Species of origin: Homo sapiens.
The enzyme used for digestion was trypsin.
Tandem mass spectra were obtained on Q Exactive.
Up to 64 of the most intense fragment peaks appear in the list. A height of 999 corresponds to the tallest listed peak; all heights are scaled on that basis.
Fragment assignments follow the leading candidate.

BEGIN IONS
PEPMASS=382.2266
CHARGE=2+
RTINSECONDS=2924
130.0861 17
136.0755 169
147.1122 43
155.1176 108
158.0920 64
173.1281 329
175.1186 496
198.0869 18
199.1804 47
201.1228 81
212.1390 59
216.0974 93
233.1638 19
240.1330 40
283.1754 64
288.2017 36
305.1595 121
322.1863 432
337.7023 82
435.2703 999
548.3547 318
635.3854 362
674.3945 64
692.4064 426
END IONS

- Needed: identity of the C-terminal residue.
  Arginine (R)

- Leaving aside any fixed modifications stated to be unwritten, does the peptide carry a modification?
  No modifications to list.

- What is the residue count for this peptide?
  Residues: 7.

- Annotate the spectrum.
  175.12 y1 +R, 322.19 y2 +F, 435.27 y3 +I, 548.35 y4 +L, 635.39 y5 +S, 692.41 y6 +G, 216.10 b3 +AGS, 158.09 y1-NH3, 305.16 y2-NH3, 674.39 y6-H2O, 337.70 y6-H2O²⁺, 198.09 b3-H2O, 173.13 int(SL-CO), 201.12 int(SL)

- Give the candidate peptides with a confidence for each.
  1. AGSLIFR | 99%